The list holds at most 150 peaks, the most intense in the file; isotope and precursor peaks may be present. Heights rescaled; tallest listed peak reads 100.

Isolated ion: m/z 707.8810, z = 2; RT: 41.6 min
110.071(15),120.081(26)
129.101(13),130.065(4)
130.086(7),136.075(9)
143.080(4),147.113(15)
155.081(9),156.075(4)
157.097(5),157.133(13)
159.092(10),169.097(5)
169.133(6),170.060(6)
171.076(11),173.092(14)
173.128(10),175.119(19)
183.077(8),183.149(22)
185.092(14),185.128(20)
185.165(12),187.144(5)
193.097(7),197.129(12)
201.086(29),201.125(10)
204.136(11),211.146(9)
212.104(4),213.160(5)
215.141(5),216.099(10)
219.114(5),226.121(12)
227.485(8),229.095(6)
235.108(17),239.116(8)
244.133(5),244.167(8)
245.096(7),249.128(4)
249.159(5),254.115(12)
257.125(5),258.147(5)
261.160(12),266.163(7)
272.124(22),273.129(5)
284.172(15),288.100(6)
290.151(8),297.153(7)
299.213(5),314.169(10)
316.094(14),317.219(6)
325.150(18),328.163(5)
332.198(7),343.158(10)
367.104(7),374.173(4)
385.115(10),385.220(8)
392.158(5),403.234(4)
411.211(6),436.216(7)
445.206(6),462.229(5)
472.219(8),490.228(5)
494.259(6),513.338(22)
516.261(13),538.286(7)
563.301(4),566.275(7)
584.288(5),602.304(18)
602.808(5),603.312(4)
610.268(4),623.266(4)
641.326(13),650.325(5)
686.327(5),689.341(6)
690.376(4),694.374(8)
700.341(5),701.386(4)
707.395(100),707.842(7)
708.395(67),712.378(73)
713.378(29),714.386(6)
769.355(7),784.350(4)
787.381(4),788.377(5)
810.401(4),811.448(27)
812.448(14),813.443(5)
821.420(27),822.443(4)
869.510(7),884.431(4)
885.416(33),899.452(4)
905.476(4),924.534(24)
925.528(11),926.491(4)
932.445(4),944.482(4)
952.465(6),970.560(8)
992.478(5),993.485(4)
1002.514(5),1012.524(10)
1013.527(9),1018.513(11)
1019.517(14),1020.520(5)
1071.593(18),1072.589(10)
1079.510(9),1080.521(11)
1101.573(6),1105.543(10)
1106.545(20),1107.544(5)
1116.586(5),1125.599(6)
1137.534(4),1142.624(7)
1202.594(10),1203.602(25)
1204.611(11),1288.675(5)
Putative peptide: IAEMTDLQPVLGK, probability 90%
Formula: C62H107N15O20S
Precursor mass error: -4.5 ppm
Bond coverage: 8 of 12
Source protein: Pitrilysin metalloproteinase 1 (PITRM1, F1MFA3)
Position in protein: 750-762
Measured neutral mass: 1413.747 Da
Peak assignments:
147.113,y_1
204.136,y_2
317.219,y_3
513.338,y_5
869.510,y_8
970.560,y_9
185.128,b_2
314.169,b_3
445.206,b_4
129.101,y_1-H2O
130.086,y_1-NH3
884.431,b_8-H2O
885.416,b_8-NH3
1080.521,b_10-H2O
157.133,a_2
Probably co-isolated: EAAAFLVPVMTHK/2 at m/z 707.38, with b_2 201.086, b_3 272.124, y_2 284.172, b_4 343.158, y_3 385.220, b_5 490.228, y_4 516.261, b_6 603.312, y_6 712.378, y_7 811.448, y_8 924.534

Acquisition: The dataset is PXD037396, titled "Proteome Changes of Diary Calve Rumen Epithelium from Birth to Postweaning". Taxonomy: Bos taurus. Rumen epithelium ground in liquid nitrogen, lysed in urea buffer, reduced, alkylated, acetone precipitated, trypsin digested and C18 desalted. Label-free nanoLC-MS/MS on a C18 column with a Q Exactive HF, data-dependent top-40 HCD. Sample conditions: strain: Holstein; material: rumen epithelium. Digestion was done with trypsin. MS2 spectra: HCD, acquired on Q Exactive HF.